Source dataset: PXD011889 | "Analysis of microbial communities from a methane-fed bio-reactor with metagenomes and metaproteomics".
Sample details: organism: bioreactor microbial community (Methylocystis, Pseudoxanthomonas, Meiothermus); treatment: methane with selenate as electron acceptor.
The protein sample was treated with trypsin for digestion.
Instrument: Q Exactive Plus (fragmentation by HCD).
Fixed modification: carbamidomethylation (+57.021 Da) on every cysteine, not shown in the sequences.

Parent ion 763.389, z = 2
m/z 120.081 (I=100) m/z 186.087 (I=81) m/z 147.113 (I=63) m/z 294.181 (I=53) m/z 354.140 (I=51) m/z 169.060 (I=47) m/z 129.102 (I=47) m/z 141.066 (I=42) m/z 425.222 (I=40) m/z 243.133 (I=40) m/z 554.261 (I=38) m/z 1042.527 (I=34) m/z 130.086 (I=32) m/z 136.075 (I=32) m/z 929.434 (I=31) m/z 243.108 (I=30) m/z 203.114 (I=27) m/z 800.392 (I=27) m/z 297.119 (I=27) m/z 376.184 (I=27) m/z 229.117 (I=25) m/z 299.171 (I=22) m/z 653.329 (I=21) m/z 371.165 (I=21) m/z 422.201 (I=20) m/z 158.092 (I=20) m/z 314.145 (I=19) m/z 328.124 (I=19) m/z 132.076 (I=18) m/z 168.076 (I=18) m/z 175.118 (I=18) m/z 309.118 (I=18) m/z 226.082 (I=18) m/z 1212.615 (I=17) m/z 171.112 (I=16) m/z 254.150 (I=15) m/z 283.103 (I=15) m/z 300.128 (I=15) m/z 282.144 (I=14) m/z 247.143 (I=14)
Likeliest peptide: ANQGLLEFVEMFK [almost certain, 99%]
Mods: none
Calculated monoisotopic mass: 1524.7647 Da
Peak assignments:
m/z 120.081 (I=100) [immonium F] m/z 186.087 (I=81) [b2] m/z 147.113 (I=63) [y1] m/z 294.181 (I=53) [y2] m/z 354.140 (I=51) [b4-NH3] m/z 169.060 (I=47) [b2-NH3] m/z 129.102 (I=47) [y1-H2O] m/z 141.066 (I=42) [unassigned] m/z 425.222 (I=40) [y3] m/z 243.133 (I=40) [int. LE] m/z 554.261 (I=38) [y4] m/z 1042.527 (I=34) [y8] m/z 130.086 (I=32) [y1-NH3] m/z 136.075 (I=32) [unassigned] m/z 929.434 (I=31) [y7] m/z 243.108 (I=30) [int. NQ] m/z 203.114 (I=27) [unassigned] m/z 800.392 (I=27) [y6] m/z 297.119 (I=27) [b3-NH3] m/z 376.184 (I=27) [int. EFV] m/z 229.117 (I=25) [int. VE] m/z 299.171 (I=22) [int. QGL] m/z 653.329 (I=21) [y5] m/z 371.165 (I=21) [b4] m/z 422.201 (I=20) [unassigned] m/z 158.092 (I=20) [a2] m/z 314.145 (I=19) [b3] m/z 328.124 (I=19) [unassigned] m/z 132.076 (I=18) [unassigned] m/z 168.076 (I=18) [b2-H2O] m/z 175.118 (I=18) [unassigned] m/z 309.118 (I=18) [unassigned] m/z 226.082 (I=18) [unassigned] m/z 1212.615 (I=17) [y10] m/z 171.112 (I=16) [int. GL] m/z 254.150 (I=15) [unassigned] m/z 283.103 (I=15) [unassigned] m/z 300.128 (I=15) [int. NQG] m/z 282.144 (I=14) [unassigned] m/z 247.143 (I=14) [int. FV]